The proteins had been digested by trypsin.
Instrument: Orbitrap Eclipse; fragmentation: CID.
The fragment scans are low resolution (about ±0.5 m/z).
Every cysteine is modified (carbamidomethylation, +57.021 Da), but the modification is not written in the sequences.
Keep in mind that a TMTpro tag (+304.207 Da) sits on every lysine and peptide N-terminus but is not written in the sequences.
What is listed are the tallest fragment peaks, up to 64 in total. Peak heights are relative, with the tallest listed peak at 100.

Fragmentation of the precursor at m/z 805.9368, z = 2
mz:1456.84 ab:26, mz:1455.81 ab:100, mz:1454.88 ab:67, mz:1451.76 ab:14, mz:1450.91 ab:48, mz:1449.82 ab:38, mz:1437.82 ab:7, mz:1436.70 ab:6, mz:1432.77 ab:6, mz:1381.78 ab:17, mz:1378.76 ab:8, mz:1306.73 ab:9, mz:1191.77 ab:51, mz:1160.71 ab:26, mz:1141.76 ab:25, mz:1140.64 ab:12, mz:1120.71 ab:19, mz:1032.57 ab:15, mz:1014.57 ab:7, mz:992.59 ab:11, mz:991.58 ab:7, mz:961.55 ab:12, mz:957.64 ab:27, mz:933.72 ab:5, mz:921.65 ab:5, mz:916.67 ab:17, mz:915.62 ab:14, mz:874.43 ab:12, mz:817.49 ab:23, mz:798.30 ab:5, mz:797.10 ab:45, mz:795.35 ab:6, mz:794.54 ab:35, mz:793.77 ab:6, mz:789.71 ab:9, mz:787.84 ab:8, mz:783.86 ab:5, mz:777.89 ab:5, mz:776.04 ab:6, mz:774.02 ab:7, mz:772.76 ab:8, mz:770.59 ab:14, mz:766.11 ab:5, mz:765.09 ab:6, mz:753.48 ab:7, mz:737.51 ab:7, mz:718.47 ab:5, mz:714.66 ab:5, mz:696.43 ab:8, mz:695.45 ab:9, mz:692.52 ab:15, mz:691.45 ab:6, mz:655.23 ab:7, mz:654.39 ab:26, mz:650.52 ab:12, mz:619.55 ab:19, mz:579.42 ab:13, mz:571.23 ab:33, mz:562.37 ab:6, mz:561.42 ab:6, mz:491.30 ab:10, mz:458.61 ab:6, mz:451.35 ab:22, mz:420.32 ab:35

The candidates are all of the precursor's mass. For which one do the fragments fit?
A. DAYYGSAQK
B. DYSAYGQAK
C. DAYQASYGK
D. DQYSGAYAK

Answer: A

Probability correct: 0.99
Annotation: 420.32 (b1), 451.35 (y1), 491.30 (b2), 561.42 (y2-18), 562.37 (y2-17), 579.42 (y2), 650.52 (y3), 654.39 (b3), 655.23 (b3 isotope), 737.51 (y4), 794.54 (y5), 795.35 (y5 isotope), 797.10 (parent-18^2+), 817.49 (b4), 874.43 (b5), 957.64 (y6), 961.55 (b6), 1014.57 (b7-18), 1032.57 (b7), 1120.71 (y7), 1160.71 (b8), 1191.77 (y8)